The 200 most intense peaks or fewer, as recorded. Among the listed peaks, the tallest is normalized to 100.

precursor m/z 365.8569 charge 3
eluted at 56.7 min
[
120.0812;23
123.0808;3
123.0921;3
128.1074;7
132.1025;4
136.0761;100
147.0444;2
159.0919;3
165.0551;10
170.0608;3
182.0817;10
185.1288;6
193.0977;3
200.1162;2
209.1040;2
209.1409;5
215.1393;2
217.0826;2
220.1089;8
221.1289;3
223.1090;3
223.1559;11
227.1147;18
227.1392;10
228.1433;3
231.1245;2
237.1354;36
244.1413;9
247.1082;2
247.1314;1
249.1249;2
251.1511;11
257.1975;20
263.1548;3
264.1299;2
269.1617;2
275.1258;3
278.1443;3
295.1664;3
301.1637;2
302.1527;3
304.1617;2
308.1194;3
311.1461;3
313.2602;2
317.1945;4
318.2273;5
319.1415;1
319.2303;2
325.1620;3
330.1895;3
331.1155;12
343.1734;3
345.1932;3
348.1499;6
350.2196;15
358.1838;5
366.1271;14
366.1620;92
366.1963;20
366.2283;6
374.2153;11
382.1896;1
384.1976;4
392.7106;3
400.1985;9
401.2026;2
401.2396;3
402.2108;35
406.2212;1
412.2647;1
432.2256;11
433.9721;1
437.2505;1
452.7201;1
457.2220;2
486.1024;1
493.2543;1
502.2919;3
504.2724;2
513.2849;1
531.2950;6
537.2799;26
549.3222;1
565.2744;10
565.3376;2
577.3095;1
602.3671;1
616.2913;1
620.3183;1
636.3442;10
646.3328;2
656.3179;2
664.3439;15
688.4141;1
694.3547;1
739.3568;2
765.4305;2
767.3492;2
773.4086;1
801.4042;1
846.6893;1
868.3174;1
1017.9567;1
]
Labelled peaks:
mz,ion
136.0761,immonium Y
182.0817,y1+
193.0977,b4-NH3++
227.1147,b2-NH3+
244.1413,b2+
295.1664,y2+
317.1945,a3+
345.1932,b3+
350.2196,VHI internal
374.2153,a4+
384.1976,b4-H2O+
400.1985,YVH internal
401.2026,YVH internal iso1
402.2108,b4+
432.2256,y3+
457.2220,GYVH internal
513.2849,y4-H2O+
531.2950,y4+
537.2799,a5+
565.2744,b5+
636.3442,a6+
646.3328,b6-H2O+
664.3439,b6+
694.3547,y5+
773.4086,a7+
801.4042,b7+
Peptide candidates:
- SRTGYVHIY [confident]
Monoisotopic mass: 1094.5509 Da; Precursor mass error: -1.8 ppm; Intensity explained: 42%; Bond coverage: 7 of 8; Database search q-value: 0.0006; Source protein: Kelch-like protein 22 (KLHL22, Q53GT1); Observed mass: 1094.549 Da

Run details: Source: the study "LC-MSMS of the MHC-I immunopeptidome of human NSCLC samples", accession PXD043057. The analysed material came from Homo sapiens. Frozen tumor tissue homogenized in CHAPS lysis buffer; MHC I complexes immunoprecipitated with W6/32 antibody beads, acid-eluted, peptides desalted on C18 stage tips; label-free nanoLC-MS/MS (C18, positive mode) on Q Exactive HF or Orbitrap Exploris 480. The peptides went into the measurement without being digested by a protease.